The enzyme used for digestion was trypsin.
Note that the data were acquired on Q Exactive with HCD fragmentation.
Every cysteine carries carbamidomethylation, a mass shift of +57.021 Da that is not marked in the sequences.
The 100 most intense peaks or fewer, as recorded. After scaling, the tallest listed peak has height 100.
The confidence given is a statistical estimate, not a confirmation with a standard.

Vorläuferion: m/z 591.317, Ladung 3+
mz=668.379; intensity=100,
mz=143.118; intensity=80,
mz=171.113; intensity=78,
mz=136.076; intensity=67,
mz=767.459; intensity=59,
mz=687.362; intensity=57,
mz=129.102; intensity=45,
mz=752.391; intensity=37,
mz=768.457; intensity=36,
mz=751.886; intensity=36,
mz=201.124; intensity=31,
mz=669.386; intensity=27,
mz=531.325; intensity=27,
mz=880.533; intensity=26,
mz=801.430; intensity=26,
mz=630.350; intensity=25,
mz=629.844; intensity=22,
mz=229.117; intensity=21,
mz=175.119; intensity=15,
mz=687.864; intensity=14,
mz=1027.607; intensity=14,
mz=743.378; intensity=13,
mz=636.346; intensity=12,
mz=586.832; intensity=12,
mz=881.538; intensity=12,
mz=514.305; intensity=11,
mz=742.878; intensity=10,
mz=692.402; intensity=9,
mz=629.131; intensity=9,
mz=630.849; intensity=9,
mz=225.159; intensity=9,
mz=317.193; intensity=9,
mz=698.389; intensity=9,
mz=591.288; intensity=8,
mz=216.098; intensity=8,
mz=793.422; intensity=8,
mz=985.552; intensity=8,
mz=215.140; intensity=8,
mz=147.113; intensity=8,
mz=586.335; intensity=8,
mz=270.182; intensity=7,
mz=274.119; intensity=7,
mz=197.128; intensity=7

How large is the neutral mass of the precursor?
The expression (m/z − 1.00728) × 3 evaluates to 1770.929 Da.

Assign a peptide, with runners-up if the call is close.
GLVEDSGSFLVHTLAAR
Estimated confidence: 0.99

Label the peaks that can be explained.
175.119 y(1)
317.193 y(3)
531.325 y(5)
668.379 y(6)
767.459 y(7)
880.533 y(8)
1027.607 y(9)
514.305 y(9)^2
586.335 y(11)^2
629.844 y(12)^2
687.362 y(13)^2
751.886 y(14)^2
801.430 y(15)^2
171.113 b(2)
270.182 b(3)
742.878 y(14)-18^2
743.378 y(14)-17^2
143.118 a(2)
197.128 int TL-18
201.124 int VE-28
215.140 int TL
229.117 int VE
630.350 y(12)^2 isotope
630.849 y(12)^2 2nd isotope
669.386 y(6) isotope
687.864 y(13)^2 isotope
752.391 y(14)^2 isotope
768.457 y(7) isotope
881.538 y(8) isotope